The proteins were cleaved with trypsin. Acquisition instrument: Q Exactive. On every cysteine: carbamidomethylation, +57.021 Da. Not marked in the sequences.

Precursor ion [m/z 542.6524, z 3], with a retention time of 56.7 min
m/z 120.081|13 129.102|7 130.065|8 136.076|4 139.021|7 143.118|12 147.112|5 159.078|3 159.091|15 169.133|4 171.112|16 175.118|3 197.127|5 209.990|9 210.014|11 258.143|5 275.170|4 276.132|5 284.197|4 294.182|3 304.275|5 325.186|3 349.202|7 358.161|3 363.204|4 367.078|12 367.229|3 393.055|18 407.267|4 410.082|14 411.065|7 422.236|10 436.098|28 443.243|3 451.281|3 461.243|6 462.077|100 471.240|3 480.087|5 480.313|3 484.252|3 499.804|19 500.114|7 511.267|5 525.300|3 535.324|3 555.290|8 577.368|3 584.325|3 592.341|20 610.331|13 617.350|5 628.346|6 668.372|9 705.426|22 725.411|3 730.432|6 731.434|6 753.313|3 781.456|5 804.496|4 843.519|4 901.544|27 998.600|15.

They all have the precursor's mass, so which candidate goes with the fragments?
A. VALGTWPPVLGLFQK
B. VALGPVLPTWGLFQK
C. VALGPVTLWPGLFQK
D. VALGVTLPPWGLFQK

A = VALGTWPPVLGLFQK.

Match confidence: almost certain
Matched peaks:
  147.112 y1
  275.170 y2
  422.236 y3
  535.324 y4
  592.341 y5
  705.426 y6
  804.496 y7
  901.544 y8
  451.281 y8²⁺
  998.600 y9
  499.804 y9²⁺
  171.112 b2
  284.197 b3
  628.346 b6
  725.411 b7
  129.102 y1-H2O
  258.143 y2-NH3
  584.325 y10-NH3²⁺
  610.331 b6-H2O
  143.118 a2
  294.182 int PPV
  407.267 int PPVL
  480.313 int PVLGL
  577.368 int PPVLGL
  120.081 Imm-F
  159.091 Imm-W